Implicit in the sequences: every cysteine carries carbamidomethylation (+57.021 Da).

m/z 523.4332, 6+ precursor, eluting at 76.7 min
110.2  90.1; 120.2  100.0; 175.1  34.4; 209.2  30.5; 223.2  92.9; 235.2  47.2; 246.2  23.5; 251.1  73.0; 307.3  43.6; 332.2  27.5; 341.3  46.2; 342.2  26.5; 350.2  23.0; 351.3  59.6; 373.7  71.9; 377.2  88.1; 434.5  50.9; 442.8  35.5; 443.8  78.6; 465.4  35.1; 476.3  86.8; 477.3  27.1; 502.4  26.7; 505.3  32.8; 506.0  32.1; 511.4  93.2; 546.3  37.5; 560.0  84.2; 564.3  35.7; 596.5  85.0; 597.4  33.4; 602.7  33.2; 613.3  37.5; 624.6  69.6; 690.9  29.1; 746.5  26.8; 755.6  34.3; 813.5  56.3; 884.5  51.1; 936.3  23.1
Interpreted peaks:
m/z 175.1: y1
m/z 246.2: y2
m/z 377.2: y3
m/z 476.3: y4
m/z 613.3: y5
m/z 307.3: y5^2
m/z 813.5: y7
m/z 884.5: y8
m/z 511.4: y9^2
m/z 690.9: y12^2
m/z 251.1: b2
m/z 350.2: b3
m/z 564.3: b5
m/z 351.3: b6^2
m/z 465.4: b8^2
m/z 596.5: b10^2
m/z 936.3: b17^2
m/z 624.6: b17^3
m/z 502.4: y9-18^2
m/z 746.5: y13-18^2
m/z 332.2: b3-18
m/z 546.3: b5-18
m/z 223.2: a2
m/z 110.2: Imm-H
m/z 120.2: Imm-F
m/z 477.3: y4+i
Interpretation: HIVLTHLDFDHAGGLEDFPHATVHVMAR (99%)
PTMs: none
Theoretical neutral mass: 3134.5509 Da
Precursor error: +1.5 ppm
Share of listed intensity explained: 68%
Bonds covered: 16 of 27
Source protein: MBL fold metallo-hydrolase (N4G62_03160, A0ABU5LM63)
Residues: 101-128
Precursor neutral mass: 3134.556 Da
Order not fixed by the main ion series: H1-I2, L4-T5, L7-D8, F9-D10, H11-E16, F18-P19, T22-V23

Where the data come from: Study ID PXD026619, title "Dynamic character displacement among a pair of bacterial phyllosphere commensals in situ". Species in the dataset: Rhizobium sp. Leaf68 and Sphingomonas sp. Leaf257. The proteins were cleaved with trypsin. The instrument in this experiment was Orbitrap Fusion; ions were fragmented by HCD. Fragments were measured at unit resolution, so match them within 0.5 m/z.